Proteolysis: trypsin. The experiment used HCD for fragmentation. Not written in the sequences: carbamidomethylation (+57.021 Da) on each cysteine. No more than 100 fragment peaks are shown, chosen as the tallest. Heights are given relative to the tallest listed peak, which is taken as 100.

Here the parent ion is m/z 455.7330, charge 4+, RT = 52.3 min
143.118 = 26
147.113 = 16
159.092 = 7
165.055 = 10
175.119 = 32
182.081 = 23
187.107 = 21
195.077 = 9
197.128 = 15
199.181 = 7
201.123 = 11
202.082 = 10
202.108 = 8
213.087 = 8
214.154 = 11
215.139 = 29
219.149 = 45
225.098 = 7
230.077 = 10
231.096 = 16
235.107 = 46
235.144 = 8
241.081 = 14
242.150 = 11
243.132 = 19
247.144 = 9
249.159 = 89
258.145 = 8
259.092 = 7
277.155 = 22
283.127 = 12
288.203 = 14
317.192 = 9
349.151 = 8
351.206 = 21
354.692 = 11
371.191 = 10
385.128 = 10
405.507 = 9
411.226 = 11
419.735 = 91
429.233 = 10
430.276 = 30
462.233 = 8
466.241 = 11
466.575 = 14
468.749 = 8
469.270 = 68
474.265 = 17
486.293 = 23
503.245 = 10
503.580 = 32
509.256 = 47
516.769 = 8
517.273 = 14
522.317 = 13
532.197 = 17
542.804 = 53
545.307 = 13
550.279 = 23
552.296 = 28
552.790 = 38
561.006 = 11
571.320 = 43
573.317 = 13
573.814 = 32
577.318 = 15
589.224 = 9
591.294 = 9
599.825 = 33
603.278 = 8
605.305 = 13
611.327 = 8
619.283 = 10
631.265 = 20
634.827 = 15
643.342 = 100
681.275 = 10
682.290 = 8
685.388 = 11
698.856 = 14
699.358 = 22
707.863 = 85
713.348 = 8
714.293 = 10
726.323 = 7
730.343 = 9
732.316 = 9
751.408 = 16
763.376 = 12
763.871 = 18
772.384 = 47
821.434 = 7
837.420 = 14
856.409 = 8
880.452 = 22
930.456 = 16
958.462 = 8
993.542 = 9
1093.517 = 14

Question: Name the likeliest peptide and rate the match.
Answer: YLEESNFVHRDLAAR [99%]

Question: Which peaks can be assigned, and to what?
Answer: 175.119 -> y1 | 202.082 -> internal SN | 215.139 -> internal LE-CO | 219.149 -> internal FV-CO | 231.096 -> internal EE-CO | 241.081 -> internal EE-H2O | 243.132 -> internal LE | 247.144 -> internal FV | 249.159 -> a2 | 259.092 -> internal EE | 277.155 -> b2 | 317.192 -> y3 | 349.151 -> internal SNF | 351.206 -> y6++ | 371.191 -> internal DLAA | 411.226 -> y7-NH3++ | 419.735 -> y7++ | 429.233 -> y11+++ | 430.276 -> y4 | 469.270 -> y8++ | 542.804 -> y9++ | 545.307 -> y5 | 599.825 -> y10++ | 634.827 -> y11-NH3++ | 643.342 -> y11++ | 698.856 -> y12-H2O++ | 699.358 -> y12-H2O++ M+1 | 707.863 -> y12++ | 763.376 -> y13-H2O++ | 763.871 -> y13-NH3++ | 772.384 -> y13++ | 821.434 -> y7-NH3

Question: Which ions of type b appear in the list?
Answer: b2.